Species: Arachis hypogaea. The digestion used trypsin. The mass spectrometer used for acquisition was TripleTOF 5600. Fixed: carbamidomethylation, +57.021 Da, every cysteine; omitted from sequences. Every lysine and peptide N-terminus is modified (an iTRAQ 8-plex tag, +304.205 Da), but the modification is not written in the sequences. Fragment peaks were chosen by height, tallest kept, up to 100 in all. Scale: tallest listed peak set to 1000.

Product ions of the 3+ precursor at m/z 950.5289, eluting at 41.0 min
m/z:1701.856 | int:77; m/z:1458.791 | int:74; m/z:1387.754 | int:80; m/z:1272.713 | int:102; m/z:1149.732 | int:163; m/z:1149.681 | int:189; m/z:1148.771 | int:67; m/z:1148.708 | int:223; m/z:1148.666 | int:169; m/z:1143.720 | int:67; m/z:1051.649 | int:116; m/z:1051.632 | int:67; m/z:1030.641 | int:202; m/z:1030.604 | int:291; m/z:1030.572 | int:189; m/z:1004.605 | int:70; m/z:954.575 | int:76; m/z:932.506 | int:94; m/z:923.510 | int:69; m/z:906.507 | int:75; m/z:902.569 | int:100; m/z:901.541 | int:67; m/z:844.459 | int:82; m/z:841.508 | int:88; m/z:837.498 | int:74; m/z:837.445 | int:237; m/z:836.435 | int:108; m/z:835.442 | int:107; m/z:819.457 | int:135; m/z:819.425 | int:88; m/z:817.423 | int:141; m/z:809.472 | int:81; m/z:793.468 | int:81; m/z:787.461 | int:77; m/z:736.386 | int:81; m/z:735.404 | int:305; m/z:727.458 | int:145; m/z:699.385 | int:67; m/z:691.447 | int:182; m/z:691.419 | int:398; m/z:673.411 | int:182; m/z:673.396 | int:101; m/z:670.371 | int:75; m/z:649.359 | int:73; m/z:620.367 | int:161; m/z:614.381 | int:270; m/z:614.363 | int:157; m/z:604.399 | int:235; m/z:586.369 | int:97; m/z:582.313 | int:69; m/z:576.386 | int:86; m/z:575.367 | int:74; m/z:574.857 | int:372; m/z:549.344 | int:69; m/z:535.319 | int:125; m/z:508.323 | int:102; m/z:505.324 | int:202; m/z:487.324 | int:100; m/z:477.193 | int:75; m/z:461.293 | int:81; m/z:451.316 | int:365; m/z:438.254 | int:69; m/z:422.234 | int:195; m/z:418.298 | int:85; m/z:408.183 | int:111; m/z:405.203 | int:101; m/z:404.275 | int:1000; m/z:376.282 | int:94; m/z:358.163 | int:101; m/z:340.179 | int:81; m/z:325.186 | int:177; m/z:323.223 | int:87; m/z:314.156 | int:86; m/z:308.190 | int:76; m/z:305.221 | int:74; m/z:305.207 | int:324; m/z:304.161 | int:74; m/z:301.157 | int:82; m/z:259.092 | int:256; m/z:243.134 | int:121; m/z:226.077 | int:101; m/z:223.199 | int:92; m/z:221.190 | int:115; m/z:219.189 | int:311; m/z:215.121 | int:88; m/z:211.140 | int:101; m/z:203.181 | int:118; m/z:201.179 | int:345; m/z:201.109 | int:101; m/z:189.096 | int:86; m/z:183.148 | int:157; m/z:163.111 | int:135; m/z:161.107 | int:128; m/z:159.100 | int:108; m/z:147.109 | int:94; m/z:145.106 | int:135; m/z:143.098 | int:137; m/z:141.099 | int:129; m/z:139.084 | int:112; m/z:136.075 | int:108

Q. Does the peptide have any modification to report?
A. No modification to report.

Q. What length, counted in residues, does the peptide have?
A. Residue count: 20.

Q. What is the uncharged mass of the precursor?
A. A neutral mass of 2848.565 Da follows from (m/z − 1.00728) × 3.

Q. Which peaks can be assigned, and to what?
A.
451.316  y1 +K
614.381  y2 +Y
727.458  y3 +I
841.508  y4 +N
954.575  y5 +L
1051.649  y6 +P
1148.708  y7 +P
574.857  y7(2+)
404.275  b1 +V
505.324  b2 +T
604.399  b3 +V
691.419  b4 +S
1030.604  b7 +PLE
1272.713  b9 +LE
1387.754  b10 +D
1458.791  b11 +A
1701.856  b13 +NE
487.324  b2-H2O
673.411  b4-H2O
376.282  a1
325.186  internal-PLN
422.234  internal-PPLN
535.319  internal-PPLNI
582.313  internal-PLELE
136.075  imm(Y)

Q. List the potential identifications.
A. VTVSPLELEDANEPPLNIYK, 99%

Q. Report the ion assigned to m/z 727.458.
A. mz=727.458; ion=y3; description=the last 3 residues (IYK), charge 1+

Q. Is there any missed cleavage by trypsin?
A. There are none.

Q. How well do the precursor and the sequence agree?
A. Theory gives m/z 950.5301; the error is then -1.2 ppm.